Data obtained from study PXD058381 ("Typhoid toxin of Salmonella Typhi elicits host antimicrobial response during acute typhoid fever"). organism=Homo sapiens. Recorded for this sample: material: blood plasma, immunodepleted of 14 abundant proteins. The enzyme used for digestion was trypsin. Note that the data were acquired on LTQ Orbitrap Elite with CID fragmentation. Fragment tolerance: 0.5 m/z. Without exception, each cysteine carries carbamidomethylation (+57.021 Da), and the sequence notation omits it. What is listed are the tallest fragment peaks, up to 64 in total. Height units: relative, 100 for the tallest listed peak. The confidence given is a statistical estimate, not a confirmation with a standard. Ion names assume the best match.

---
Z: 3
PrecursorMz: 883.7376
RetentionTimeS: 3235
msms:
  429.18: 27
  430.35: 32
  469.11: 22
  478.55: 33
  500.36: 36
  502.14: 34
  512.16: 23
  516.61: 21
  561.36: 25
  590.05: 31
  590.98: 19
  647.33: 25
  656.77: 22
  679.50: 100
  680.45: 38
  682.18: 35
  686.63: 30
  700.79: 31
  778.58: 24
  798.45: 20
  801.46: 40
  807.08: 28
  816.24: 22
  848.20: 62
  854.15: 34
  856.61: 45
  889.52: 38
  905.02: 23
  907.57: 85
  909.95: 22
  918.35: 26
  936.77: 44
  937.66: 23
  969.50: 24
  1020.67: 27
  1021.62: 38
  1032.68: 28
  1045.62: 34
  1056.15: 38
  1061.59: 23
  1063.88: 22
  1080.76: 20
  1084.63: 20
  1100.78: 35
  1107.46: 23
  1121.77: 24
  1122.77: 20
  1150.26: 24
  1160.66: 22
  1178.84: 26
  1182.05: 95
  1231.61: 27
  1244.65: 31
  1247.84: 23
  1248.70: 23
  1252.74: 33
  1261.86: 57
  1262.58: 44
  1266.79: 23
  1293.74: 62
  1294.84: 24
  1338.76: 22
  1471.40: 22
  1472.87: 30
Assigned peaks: 679.50 -> y5, 778.58 -> y6 +V, 907.57 -> y7 +E, 1020.67 -> y8 +I, 1121.77 -> y9 +T, 561.36 -> y9++, 1293.74 -> y11 +DG, 647.33 -> y11++, 848.20 -> y14++ +QCI, 1056.15 -> y18++, 478.55 -> b8++, 936.77 -> b16++, 1160.66 -> y10-H2O, 1178.84 -> y10 or b20++, 680.45 -> y5 iso1, 1122.77 -> y9 iso1, 1294.84 -> y11 iso1
Peptide matches:
1. KCSYTEDAQCIDGTIEVPKCFK	fairly high, 90%
PTMs: only the fixed ones | Calculated mass: 2648.1921 Da | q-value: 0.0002 | Source protein: Beta-2-glycoprotein 1 (APOH, P02749) | Location: 306-327 | Taxon: Homo sapiens | Measured neutral mass: 2648.191 Da | Order not fixed by the main ion series: K1-Y4, T5-A8, Q9-I11, D12-G13, P18-K22